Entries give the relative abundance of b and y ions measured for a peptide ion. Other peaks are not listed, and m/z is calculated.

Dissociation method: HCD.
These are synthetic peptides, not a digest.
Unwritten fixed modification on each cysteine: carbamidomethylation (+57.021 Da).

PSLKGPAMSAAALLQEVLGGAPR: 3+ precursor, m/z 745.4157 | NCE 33
1308.734(12) b14;
1195.650(21) b13;
1152.674(14) y11;
1082.566(21) b12;
1039.589(61) y10;
1011.529(17) b11;
940.492(15) b10;
926.505(87) y9;
798.447(67) y8;
792.432(11) y16++;
783.421(22) b16++;
782.423(11) b8;
669.404(51) y7;
651.382(10) b7;
598.329(31) b13++;
570.336(75) y6;
541.787(65) b12++;
506.268(40) b11++;
470.750(32) b10++;
457.252(100) y5;
426.271(9) b4;
400.230(25) y4;
343.209(13) y3;
298.176(5) b3;
272.172(34) y2;
242.150(19) b5++;
175.119(26) y1

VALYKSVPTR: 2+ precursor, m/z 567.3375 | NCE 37
1034.599(7) y9;
963.562(25) y8;
850.478(65) y7;
687.415(78) y6;
662.387(3) b6;
559.320(100) y5;
517.803(18) y9++;
482.285(8) y8++;
472.288(14) y4;
447.260(1) b4;
425.743(12) y7++;
373.219(27) y3;
344.211(11) y6++;
284.197(26) b3;
276.167(1) y2;
175.119(16) y1;
171.113(48) b2

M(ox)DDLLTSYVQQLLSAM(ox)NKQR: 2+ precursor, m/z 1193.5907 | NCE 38
1431.774(3) y12;
1332.705(8) y11;
1204.647(3) y10;
1076.588(8) y9;
963.504(13) y8;
850.420(21) y7;
841.438(2) y14++;
763.388(6) y6;
705.312(3) b6;
692.351(7) y5;
604.265(9) b5;
545.315(10) y4;
491.181(36) b4;
431.272(8) y3;
378.097(100) b3;
303.178(8) y2;
263.070(40) b2;
175.119(13) y1

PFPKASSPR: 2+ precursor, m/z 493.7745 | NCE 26
889.489(2) y8;
742.421(89) y7;
645.368(6) y6;
541.313(1) b5;
517.273(18) y5;
446.236(4) y4;
445.248(20) y8++;
371.714(100) y7++;
359.204(1) y3;
323.188(5) y6++;
272.172(1) y2;
245.128(28) b2;
175.119(2) y1